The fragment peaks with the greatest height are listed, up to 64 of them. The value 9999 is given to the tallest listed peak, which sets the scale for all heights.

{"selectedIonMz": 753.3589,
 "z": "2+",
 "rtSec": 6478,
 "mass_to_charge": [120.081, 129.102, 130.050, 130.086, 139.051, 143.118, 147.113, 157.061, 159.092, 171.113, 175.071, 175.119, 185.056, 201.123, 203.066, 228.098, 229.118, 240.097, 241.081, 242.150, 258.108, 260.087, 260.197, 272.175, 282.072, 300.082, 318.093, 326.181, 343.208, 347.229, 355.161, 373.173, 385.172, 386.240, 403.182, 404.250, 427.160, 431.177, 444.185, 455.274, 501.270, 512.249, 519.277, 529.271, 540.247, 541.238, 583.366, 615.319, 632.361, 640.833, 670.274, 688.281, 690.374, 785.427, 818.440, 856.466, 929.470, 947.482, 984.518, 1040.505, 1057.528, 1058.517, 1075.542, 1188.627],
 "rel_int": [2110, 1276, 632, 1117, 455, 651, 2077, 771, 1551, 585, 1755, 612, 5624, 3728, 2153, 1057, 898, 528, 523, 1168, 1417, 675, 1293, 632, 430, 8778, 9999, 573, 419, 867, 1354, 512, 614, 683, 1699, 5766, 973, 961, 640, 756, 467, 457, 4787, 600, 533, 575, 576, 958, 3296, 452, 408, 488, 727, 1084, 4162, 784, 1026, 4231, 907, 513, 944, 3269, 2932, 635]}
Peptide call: DSDIQEWIDGSIK, 0.99
PTMs: none
Formula: C65H100N16O25
Error: -0.9 ppm
Intensity explained: 80%
Residues whose order the peaks leave open: D1-S2
Marked peaks: 318.093 [b(3)+], 300.082 [b(3)-H2O+], 404.250 [y(4)+], 185.056 [b(2)-H2O+], 519.277 [y(5)+], 947.482 [y(8)+], 818.440 [y(7)+], 201.123 [int. SI], 632.361 [y(6)+], 1058.517 [y(9)-NH3+], 1075.542 [y(9)+], 203.066 [b(2)+], 147.113 [y(1)+], 175.071 [a(2)+], 403.182 [a(4)+], 159.092 [W immonium], 258.108 [int. QE], 260.197 [y(2)+], 129.102 [y(1)-H2O+], 242.150 [int. IQ], 130.086 [y(1)-NH3+], 929.470 [y(8)-H2O+], 431.177 [b(4)+], 1057.528 [y(9)-H2O+], 229.118 [int. DI], 347.229 [y(3)+], 386.240 [y(4)-H2O+], 260.087 [int. DGS], 444.185 [int. QEW], 1188.627 [y(10)+], 529.271 [y(9)-H2O++], 240.097 [int. QE-H2O], 373.173 [int. IDGS], 688.281 [b(6)+], 501.270 [y(5)-H2O+], 670.274 [b(6)-H2O+]
Probably mixed in: RANVKPEQIDEVIFGNVIQAGLGQSPAR, charge 4, m/z 752.41; its peaks: 175.119 [y(1)+], 343.208 [y(3)+], 615.319 [y(6)+], 785.427 [y(8)+], 856.466 [y(9)+], 984.518 [y(10)+]

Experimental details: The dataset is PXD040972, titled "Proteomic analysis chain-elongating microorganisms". Experimental condition: organism: Clostridium kluyveri-dominated enrichment culture; material: cell pellet; medium: mineral medium. The digest was prepared with trypsin. Acquired on Q Exactive with HCD.